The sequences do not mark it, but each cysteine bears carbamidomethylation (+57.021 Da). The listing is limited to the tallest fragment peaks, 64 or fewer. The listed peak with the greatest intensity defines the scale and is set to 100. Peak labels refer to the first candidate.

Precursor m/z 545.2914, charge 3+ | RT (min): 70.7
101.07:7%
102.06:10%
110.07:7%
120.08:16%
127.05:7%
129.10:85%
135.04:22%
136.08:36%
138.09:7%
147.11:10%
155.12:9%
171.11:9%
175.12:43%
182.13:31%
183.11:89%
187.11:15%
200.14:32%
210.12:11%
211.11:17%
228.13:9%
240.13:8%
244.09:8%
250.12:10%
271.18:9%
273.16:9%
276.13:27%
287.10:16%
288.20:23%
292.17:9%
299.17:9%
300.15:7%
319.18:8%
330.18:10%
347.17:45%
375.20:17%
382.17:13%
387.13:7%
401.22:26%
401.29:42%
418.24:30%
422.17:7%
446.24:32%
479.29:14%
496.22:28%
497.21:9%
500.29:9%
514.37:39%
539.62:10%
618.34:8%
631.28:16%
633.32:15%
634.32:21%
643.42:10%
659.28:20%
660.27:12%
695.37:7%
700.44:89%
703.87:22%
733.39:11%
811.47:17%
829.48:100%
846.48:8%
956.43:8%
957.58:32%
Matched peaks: 175.12 [y1 +R], 288.20 [y2 +L], 401.29 [y3 +L], 514.37 [y4 +I], 643.42 [y5 +E], 700.44 [y6 +G], 829.48 [y7 +E], 957.58 [y8 +K], 479.29 [y8++], 703.87 [y12++], 228.13 [b2 +QV], 271.18 [y2-NH3], 811.47 [y7-H2O], 210.12 [b2-H2O], 211.11 [b2-NH3], 382.17 [b4-H2O], 496.22 [b5-H2O], 659.28 [b6-H2O], 660.27 [b6-NH3], 101.07 [a1], 200.14 [a2], 287.10 [int GDN], 292.17 [int YK], 300.15 [int GEI], 102.06 [immonium E], 136.08 [immonium Y]
Proposed peptide: QVGDNYKEGEILLR (confidence 99%)
Modified residues: none
Bond coverage: 9 of 13
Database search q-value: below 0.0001
Protein match: Molybdopterin molybdenumtransferase (moeA_1, A0AAI8QH33)
Residues: 143-156
Protein's organism: Helicobacter cinaedi
Order not shown by the fragments: Q1-V2, G3-Y6

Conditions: Taxon: Helicobacter cinaedi CCUG 18818 = ATCC BAA-847. Sample details: strain: ATCC BAA-847. Enzymatic digestion was performed using trypsin. MS used: Q Exactive HF.